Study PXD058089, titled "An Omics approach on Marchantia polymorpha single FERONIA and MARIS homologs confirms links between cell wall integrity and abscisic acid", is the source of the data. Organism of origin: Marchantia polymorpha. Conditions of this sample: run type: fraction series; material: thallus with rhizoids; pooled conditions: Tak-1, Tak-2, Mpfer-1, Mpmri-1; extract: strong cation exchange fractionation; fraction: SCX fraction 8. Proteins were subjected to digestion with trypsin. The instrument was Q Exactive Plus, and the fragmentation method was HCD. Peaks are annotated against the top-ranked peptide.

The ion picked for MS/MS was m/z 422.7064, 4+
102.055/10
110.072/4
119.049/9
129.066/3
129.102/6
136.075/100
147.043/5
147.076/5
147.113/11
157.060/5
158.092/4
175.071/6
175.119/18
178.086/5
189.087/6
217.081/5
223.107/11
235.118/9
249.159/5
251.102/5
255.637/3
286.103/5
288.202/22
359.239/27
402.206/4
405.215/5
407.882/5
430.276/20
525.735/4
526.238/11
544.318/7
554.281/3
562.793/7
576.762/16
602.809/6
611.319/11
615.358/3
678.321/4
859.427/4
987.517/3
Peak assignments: 175.119: y1 +R, 288.202: y2 +I, 359.239: y3 +A, 430.276: y4 +A, 544.318: y5 +N, 615.358: y6 +A, 859.427: y8 +DE, 987.517: y9 +K, 562.793: y10++ +H, 611.319: y11++ +P, 407.882: y11+++, 251.102: b2 +YS, 158.092: y1-NH3, 554.281: y10-NH3++, 602.809: y11-NH3++, 223.107: a2, 147.076: internal SS-CO, 157.060: internal SS-H2O, 175.071: internal SS, 189.087: internal SE-CO, 217.081: internal SE, 235.118: internal PH, 678.321: internal PHKDEA, 102.055: E immonium, 110.072: H immonium, 136.075: Y immonium
Best hit: YSSEPHKDEANAAIR
Confidence: 99%
Modified residues: none
Theoretical neutral mass: 1686.7962 Da
Neutral mass: 1686.796 Da
Residues the ladder does not order: Y1-S2, S3-E4, D8-E9